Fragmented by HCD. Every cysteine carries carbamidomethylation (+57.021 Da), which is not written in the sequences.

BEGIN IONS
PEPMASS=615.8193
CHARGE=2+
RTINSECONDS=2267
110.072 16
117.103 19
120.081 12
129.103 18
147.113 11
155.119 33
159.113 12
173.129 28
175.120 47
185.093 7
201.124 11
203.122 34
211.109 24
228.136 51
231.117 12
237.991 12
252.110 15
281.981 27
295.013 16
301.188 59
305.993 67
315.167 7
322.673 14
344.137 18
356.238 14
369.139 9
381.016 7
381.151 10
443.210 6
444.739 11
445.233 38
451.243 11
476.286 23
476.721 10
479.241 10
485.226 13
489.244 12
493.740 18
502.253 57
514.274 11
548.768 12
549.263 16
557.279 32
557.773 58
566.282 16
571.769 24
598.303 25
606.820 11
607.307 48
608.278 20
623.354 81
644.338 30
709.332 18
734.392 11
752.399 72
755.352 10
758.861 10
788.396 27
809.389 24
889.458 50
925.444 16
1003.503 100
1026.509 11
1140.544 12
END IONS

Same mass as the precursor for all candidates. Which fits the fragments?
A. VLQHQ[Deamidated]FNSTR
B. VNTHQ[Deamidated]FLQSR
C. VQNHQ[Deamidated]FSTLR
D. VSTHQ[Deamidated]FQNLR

VQNHQ[Deamidated]FSTLR, labeled C.

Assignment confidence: high
Fragment annotation: 110.072 Imm-H, 120.081 Imm-F, 175.120 y1, 211.109 b2-NH3, 228.136 b2, 252.110 NH internal, 381.151 NHQ[Deamidated] internal, 445.233 y7²⁺, 451.243 a4, 476.286 y4, 479.241 b4, 493.740 y8-NH3²⁺, 502.253 y8²⁺, 557.279 y9-H2O²⁺, 557.773 y9-NH3²⁺, 566.282 y9²⁺, 607.307 precursor-NH3²⁺, 608.278 b5, 623.354 y5, 734.392 y6-H2O, 752.399 y6, 755.352 b6, 889.458 y7, 1003.503 y8